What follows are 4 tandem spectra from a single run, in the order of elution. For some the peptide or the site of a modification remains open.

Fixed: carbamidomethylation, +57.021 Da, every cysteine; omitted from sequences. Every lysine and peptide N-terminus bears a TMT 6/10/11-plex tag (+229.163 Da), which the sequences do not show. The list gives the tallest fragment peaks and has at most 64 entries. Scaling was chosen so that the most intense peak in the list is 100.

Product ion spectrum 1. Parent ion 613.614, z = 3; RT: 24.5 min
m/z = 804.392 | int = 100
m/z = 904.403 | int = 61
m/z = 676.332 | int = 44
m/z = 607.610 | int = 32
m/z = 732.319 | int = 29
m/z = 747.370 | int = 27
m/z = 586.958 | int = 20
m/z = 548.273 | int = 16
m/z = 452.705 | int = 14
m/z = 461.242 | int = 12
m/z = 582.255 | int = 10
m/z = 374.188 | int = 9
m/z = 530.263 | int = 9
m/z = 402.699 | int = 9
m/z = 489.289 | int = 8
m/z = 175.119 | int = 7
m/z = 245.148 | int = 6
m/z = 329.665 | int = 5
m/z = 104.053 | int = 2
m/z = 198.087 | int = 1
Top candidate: CASQAGMTAY[+79.9663]GTRR (prob. 95%)
Bonds covered: 9 of 13; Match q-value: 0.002; Protein match: Calponin-3 (CNN3, Q15417); Precursor neutral mass: 1837.820 Da
Interpreted peaks: 104.053 [Imm-M] | 175.119 [y1+] | 245.148 [y4++] | 452.705 [y7++] | 461.242 [b2+] | 489.289 [y4+] | 530.263 [b3-H2O+] | 548.273 [b3+] | 582.255 [y10++] | 607.610 [prec-H2O+++] | 676.332 [b4+] | 732.319 [y5+] | 747.370 [b5+] | 804.392 [b6+] | 904.403 [y7+]

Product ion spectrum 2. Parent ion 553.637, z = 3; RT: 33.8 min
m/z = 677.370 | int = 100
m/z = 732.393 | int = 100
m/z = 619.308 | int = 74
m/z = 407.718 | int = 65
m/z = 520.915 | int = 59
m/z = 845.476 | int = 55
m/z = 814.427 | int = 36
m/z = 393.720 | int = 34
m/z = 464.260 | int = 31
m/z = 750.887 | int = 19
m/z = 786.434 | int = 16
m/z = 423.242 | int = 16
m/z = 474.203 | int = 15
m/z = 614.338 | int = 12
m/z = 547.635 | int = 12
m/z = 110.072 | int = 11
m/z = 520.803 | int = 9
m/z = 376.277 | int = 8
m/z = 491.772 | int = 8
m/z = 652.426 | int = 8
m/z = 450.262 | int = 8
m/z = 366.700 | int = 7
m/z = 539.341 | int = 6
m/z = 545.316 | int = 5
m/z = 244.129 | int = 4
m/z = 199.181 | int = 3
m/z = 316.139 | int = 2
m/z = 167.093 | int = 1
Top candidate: STTTGHLIY[+79.9663]K (prob. 99%)
Bonds covered: 5 of 9; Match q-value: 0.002; Precursor neutral mass: 1657.889 Da
Interpreted peaks: 110.072 [Imm-H] | 366.700 [y3++] | 376.277 [y1+] | 407.718 [b6++] | 423.242 [y4++] | 464.260 [b7++] | 491.772 [y5++] | 520.803 [b8++] | 547.635 [prec-H2O+++] | 619.308 [y2+] | 677.370 [b5+] | 732.393 [y3+] | 786.434 [a6+] | 814.427 [b6+] | 845.476 [y4+]

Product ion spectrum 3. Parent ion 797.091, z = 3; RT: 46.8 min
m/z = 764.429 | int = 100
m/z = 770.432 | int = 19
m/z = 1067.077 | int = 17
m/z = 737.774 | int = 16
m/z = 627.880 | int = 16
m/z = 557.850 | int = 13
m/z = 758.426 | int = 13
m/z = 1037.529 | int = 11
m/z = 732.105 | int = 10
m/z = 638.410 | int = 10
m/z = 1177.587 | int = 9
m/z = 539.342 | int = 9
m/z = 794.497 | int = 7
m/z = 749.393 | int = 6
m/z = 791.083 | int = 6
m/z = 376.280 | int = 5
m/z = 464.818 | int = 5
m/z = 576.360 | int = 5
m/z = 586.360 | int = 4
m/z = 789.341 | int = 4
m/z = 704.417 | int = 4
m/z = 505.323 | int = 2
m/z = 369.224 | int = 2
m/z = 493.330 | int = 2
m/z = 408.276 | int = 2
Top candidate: VEKIGEGT[+79.9663]Y[+79.9663]GVVYK (prob. 99%)
Bonds covered: 10 of 13; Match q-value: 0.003; Precursor neutral mass: 2388.251 Da
Interpreted peaks: 376.280 [y1+] | 408.276 [b3++] | 464.818 [b4++] | 493.330 [b5++] | 539.342 [y2+] | 557.850 [b6++] | 586.360 [b7++] | 627.880 [b8-H3PO4++] | 638.410 [y3+] | 749.393 [b9-H3PO4++] | 764.429 [prec-H3PO4+++] | 791.083 [prec-H2O+++] | 794.497 [y5+] | 1037.529 [y6+] | 1177.587 [y8-H3PO4+]

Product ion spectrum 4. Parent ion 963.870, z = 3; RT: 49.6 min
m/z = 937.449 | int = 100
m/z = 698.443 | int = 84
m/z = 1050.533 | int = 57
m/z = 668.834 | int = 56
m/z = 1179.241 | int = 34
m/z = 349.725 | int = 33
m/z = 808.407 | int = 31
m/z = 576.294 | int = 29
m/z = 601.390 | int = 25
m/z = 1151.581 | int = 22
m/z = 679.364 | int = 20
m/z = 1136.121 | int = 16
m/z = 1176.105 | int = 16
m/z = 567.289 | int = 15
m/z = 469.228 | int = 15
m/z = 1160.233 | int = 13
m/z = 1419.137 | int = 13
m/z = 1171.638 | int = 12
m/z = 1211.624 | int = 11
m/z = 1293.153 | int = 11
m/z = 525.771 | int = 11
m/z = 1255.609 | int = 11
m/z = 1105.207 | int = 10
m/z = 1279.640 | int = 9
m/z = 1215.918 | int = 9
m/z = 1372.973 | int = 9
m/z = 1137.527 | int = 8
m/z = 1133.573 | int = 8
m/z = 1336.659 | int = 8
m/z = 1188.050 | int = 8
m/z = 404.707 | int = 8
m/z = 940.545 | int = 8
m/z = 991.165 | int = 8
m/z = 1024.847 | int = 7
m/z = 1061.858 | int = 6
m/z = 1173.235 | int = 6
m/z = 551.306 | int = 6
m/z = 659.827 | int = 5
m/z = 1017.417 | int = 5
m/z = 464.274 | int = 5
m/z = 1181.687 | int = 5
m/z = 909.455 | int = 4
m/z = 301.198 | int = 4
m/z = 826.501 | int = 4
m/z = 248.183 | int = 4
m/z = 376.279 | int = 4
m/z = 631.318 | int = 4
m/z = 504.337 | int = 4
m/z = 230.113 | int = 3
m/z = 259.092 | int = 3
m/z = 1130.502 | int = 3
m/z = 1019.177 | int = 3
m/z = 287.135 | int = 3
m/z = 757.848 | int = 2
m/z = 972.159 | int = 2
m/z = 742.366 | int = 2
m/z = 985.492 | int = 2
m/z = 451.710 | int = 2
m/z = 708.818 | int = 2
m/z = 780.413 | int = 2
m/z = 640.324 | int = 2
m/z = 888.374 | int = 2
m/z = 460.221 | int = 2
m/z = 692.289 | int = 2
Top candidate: unknown
Precursor neutral mass: 2888.588 Da

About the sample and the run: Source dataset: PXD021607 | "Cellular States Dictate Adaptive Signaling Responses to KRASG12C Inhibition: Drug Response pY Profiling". Species: Homo sapiens. Proteolytic enzyme: trypsin. Instrument for these spectra: Q Exactive.